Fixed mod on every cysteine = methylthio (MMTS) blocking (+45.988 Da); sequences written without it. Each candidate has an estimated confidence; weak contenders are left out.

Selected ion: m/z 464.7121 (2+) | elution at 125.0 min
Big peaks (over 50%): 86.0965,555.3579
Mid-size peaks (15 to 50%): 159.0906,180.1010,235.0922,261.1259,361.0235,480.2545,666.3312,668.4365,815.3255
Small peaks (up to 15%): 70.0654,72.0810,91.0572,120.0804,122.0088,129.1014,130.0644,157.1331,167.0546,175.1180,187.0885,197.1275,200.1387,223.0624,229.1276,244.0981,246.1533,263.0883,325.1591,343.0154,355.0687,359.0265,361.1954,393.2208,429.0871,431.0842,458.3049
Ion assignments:
ion	m/z
y1	175.1180
y2	246.1533
y3	393.2208
y4	480.2545
y5	666.3312
y6	815.3255
b2	263.0883
y2-NH3	229.1276
y5-NH3 2+	325.1591
a2	235.0922
L/I immonium	86.0965
F immonium	120.0804
W immonium	159.0906
Proposed peptide: LCWSFAR
Confidence: very strong, 99%
Mods: only the fixed ones
Formula: C42H61N11O9S2
Theoretical neutral mass: 927.4095 Da
Precursor mass error: +0.1 ppm
Share of listed intensity explained: 51%
Backbone bonds with an ion: 6 of 6
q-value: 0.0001
Protein: Choline transporter (HNM1, P19807)
Position in protein: 370-376
Protein's organism: Saccharomyces cerevisiae

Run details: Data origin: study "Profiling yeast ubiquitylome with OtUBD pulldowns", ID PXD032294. Organism(s): Saccharomyces cerevisiae. Recorded for this sample: material: whole cell lysate, affinity pulldown eluate; medium: YPD; time: mid-exponential phase. The digestion used trypsin. MS/MS acquired on Q Exactive.